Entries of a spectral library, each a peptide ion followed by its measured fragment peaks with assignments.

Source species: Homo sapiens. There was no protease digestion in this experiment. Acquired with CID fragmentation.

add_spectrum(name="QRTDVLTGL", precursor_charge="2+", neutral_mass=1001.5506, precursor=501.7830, mz=[159.0768, 189.1237, 233.1498, 290.1713, 385.2453, 389.2515, 389.7151, 393.7276, 398.7197, 401.2086, 403.2556, 407.7249, 413.2335, 418.2251, 418.7180, 422.2377, 427.2302, 436.2353, 470.7651, 478.7810, 483.7726, 484.3148, 485.2590, 492.7778, 493.2791, 582.3000, 600.3112, 630.3595, 695.3851, 696.3695, 705.3796, 713.3955, 740.3704, 770.4425, 796.4328, 797.4186, 814.4436, 818.4637, 854.4366, 871.4727], intensity=[6, 23, 5, 47, 6, 7, 5, 5, 23, 7, 21, 21, 5, 9, 8, 5, 40, 28, 9, 10, 39, 5, 8, 9, 15, 4, 34, 4, 10, 15, 5, 100, 11, 11, 7, 12, 75, 7, 7, 22], assignment=["internal TG", "y2", "", "y3", "y4-H2O", "", "", "", "b7-H2O++", "", "y4", "b7++", "", "", "", "", "b8-H2O++", "b8++", "", "", "", "y5-H2O", "", "precursor-H2O++", "", "b5-H2O", "b5", "", "b6-H2O", "b6-NH3", "", "b6", "", "", "b7-H2O", "b7-NH3", "b7", "", "b8-NH3", "b8"])
Confidence: near certain, 99%

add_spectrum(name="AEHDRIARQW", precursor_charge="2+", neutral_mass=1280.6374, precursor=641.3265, mz=[178.2430, 315.1444, 322.2029, 415.2429, 447.2349, 453.1735, 475.2517, 498.3036, 518.3085, 529.2995, 531.2646, 532.7753, 539.2819, 539.7737, 541.2863, 546.2851, 548.2867, 558.7828, 560.2935, 562.8165, 567.2958, 571.8236, 573.9878, 575.3109, 584.3192, 592.8334, 611.3068, 613.3257, 613.5256, 619.3158, 620.8100, 622.0550, 622.1927, 623.8070, 624.7968, 656.3655, 673.3762, 693.1669, 693.4180, 829.4819], intensity=[12, 6, 5, 36, 6, 10, 14, 6, 9, 8, 7, 8, 7, 12, 47, 36, 47, 9, 6, 7, 85, 7, 7, 5, 30, 100, 8, 7, 6, 8, 8, 7, 7, 12, 7, 8, 6, 6, 10, 13], assignment=["", "y2-H2O", "", "y6++", "", "b4", "b8++", "", "", "", "", "y8-NH3++", "b9++", "", "y8++", "", "", "", "y4", "", "", "", "", "", "", "", "", "", "", "", "", "", "", "", "", "", "y5", "", "", "y6"])
Confidence: near certain, 99%